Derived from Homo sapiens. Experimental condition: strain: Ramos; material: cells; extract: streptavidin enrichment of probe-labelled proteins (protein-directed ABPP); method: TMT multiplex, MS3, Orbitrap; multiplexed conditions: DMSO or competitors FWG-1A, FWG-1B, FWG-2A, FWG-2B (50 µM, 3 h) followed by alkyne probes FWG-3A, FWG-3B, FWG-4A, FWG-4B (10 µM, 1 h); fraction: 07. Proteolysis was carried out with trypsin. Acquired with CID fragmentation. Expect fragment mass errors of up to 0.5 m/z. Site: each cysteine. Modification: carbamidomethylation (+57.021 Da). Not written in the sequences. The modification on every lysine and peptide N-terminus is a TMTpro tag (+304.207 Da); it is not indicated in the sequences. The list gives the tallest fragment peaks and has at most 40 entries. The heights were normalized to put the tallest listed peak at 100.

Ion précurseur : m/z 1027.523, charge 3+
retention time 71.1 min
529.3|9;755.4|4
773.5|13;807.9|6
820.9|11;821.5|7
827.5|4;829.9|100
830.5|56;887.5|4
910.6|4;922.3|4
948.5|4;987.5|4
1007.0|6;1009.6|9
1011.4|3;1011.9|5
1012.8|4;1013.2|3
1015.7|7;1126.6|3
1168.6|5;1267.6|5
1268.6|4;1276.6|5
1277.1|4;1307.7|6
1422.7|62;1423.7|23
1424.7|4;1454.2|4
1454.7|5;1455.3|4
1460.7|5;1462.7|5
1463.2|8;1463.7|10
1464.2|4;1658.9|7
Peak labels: y4 at 529.3; b5 or y6 at 773.5; y15-H2O++ at 820.9; y15++ at 829.9; b6 at 910.6; b15++ at 948.5; b8-H2O at 1126.6; y10-NH3 at 1168.6; b21-H2O++ at 1267.6; b21++ at 1276.6; b9 at 1307.7; b10 at 1422.7; b10 isotope at 1423.7; b11-NH3 at 1462.7; y15 at 1658.9
Candidates, best first:
#1 VINAAHSFYN[Deamidated]GTTTLPISDEDRTPR 0.90
Modified residues: deamidation on N10
Formula: C128[13C]7H211N35[15N]2O45
Theoretical neutral mass: 3079.5535 Da
Bond coverage: 5 of 24
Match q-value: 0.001
Neutral mass: 3079.547 Da